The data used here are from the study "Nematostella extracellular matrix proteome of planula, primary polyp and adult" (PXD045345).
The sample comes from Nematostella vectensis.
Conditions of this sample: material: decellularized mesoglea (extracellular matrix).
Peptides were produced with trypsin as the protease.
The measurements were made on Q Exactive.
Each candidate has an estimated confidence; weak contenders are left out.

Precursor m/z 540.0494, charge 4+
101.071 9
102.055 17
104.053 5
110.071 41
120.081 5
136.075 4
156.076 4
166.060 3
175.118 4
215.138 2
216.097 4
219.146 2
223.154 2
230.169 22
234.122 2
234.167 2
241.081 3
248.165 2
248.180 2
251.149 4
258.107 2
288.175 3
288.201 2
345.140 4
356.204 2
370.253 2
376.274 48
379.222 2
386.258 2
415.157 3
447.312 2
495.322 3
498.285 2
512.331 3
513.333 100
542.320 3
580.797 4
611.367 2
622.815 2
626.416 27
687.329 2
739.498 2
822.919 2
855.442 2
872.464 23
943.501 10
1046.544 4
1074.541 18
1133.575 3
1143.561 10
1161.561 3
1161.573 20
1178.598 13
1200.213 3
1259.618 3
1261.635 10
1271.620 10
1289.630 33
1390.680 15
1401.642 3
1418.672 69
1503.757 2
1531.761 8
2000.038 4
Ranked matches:
1) (+229.16)-ERLEDAMSQEILHK(+229.16)	0.99
Elemental formula: C87[13C]8H159N23[15N]2O29S | Mass error: +0.9 ppm | Bond coverage: 10 of 13 | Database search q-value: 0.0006 | Organism: Nematostella vectensis | Observed mass: 2156.168 Da | Order not shown by the fragments: E1-E4
Peak labels: imm. Q = 101.071; imm. E = 102.055; imm. M = 104.053; imm. H = 110.071; SQ internal = 216.097; LH-CO internal = 223.154; whole tag = 230.169; LH internal = 251.149; QE internal = 258.107; SQE internal = 345.140; y(4)^2 = 370.253; y(1) = 376.274; b(4)^2 = 379.222; y(2)-H2O = 495.322; b(2)-NH3 = 498.285; y(2) = 513.333; y(7)^2 = 542.320; b(3)-NH3 = 611.367; y(3) = 626.416; y(4) = 739.498; b(12)^2 = 822.919; b(5)-NH3 = 855.442; b(5) = 872.464; b(6) = 943.501; a(7) = 1046.544; b(7) = 1074.541; a(8) = 1133.575; b(8)-H2O = 1143.561; b(8) = 1161.573; a(9) = 1261.635; b(9)-H2O = 1271.620; b(9) = 1289.630; a(10) = 1390.680; b(10)-NH3 = 1401.642; b(10) = 1418.672; a(11) = 1503.757; b(11) = 1531.761